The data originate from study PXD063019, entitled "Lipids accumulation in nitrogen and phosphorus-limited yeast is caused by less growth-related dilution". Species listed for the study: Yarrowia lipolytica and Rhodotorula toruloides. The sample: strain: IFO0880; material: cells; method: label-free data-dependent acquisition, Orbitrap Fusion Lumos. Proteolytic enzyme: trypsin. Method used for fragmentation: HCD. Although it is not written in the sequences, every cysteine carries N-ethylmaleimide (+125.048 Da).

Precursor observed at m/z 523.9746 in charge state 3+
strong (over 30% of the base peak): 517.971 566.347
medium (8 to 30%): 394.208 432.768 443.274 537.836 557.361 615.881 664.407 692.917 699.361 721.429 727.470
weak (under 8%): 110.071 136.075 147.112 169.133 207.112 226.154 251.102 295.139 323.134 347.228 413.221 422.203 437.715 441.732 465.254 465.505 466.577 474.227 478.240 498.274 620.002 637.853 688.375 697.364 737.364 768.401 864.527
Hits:
  QGGPVGPLHGLPISLK	0.99
Precursor error: -1.2 ppm
Intensity explained: 77%
Bonds covered: 11 of 15
Neutral mass: 1568.902 Da
Stretches of unproven order: P7-L8, G10-L11, P12-I13, S14-L15
Peak assignments:
y1 +K	147.112
y3 +SL	347.228
y5 +PI	557.361
y7 +GL	727.470
y8 +H	864.527
y8^2	432.768
y10^2 +PL	537.836
y11^2 +G	566.347
y12^2 +V	615.881
y13^2 +P	664.407
y13^3	443.274
y14^2 +G	692.917
y15^2 +G	721.429
b4-NH3	323.134
b5-NH3	422.203
b6-H2O	478.240
b8-H2O	688.375
b9-H2O^2	413.221
b10-H2O^2	441.732
b11-H2O^2	498.274
precursor-H2O^3	517.971
immonium H	110.071